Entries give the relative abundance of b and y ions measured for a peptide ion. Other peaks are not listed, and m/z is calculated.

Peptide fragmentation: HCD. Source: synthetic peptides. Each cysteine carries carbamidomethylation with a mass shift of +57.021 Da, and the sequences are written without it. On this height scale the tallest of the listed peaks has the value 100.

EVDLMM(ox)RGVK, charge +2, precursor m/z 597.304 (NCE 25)
[147.113,93%] (y1)
[229.118,40%] (b2)
[246.181,7%] (y2)
[303.203,13%] (y3)
[344.145,40%] (b3)
[425.736,100%] (y7++)
[457.229,13%] (b4)
[459.304,7%] (y4)
[483.249,87%] (y8++)
[524.252,7%] (b9++)
[532.783,60%] (y9++)
[606.339,27%] (y5)
[737.380,40%] (y6)
[850.464,33%] (y7)
[965.491,87%] (y8)
[1047.496,53%] (b9)

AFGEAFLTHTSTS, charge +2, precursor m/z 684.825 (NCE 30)
[106.050,11%] (y1)
[207.098,22%] (y2)
[219.113,100%] (b2)
[405.177,48%] (b4)
[476.214,15%] (b5)
[532.236,59%] (y5)
[623.282,15%] (b6)
[633.284,59%] (y6)
[746.368,63%] (y7)
[893.436,89%] (y8)
[964.473,63%] (y9)
[1075.521,11%] (b10)
[1150.537,96%] (y11)

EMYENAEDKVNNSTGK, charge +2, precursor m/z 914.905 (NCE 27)
[147.113,10%] (y1)
[204.134,43%] (y2)
[261.090,38%] (b2)
[305.182,35%] (y3)
[392.214,24%] (y4)
[424.154,21%] (b3)
[506.257,20%] (y5)
[553.196,18%] (b4)
[581.789,14%] (y11++)
[620.300,65%] (y6)
[638.810,38%] (y12++)
[703.331,25%] (y13++)
[719.368,47%] (y7)
[738.276,13%] (b6)
[784.863,100%] (y14++)
[847.463,39%] (y8)
[850.383,15%] (y15++)
[962.490,36%] (y9)
[1091.533,56%] (y10)
[1162.570,45%] (y11)
[1209.509,20%] (b10)
[1276.613,62%] (y12)
[1323.552,13%] (b11)
[1405.655,21%] (y13)
[1437.595,12%] (b12)
[1568.719,16%] (y14)

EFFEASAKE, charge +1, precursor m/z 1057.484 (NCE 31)
[276.155,54%] (y2)
[277.118,100%] (b2)
[347.193,34%] (y3)
[424.187,47%] (b3)
[434.225,53%] (y4)
[505.262,47%] (y5)
[553.229,23%] (b4)
[624.266,23%] (b5)
[634.304,14%] (y6)
[711.298,15%] (b6)
[781.373,22%] (y7)
[928.441,12%] (y8)

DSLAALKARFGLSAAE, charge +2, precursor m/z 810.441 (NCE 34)
[148.060,26%] (y1)
[203.066,34%] (b2)
[219.098,36%] (y2)
[290.135,5%] (y3)
[316.150,80%] (b3)
[377.167,5%] (y4)
[387.187,100%] (b4)
[458.225,70%] (b5)
[463.775,5%] (b9++)
[525.291,8%] (y10++)
[547.272,3%] (y6)
[565.819,4%] (b11++)
[571.309,12%] (b6)
[581.833,5%] (y11++)
[617.351,12%] (y12++)
[622.362,5%] (b12++)
[652.870,20%] (y13++)
[665.878,12%] (b13++)
[694.341,3%] (y7)
[701.396,13%] (b14++)
[709.412,9%] (y14++)
[736.915,12%] (b15++)
[752.928,12%] (y15++)
[770.441,7%] (b8)
[850.442,22%] (y8)
[921.479,82%] (y9)
[926.542,13%] (b9)
[1049.574,89%] (y10)
[1073.610,3%] (b10)
[1130.632,5%] (b11)
[1162.658,61%] (y11)
[1233.695,55%] (y12)
[1243.716,7%] (b12)
[1304.732,26%] (y13)

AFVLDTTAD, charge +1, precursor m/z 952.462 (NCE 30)
[219.113,88%] (b2)
[306.130,12%] (y3)
[318.181,100%] (b3)
[431.265,8%] (b4)
[546.292,11%] (b5)
[635.288,7%] (y6)
[647.340,10%] (b6)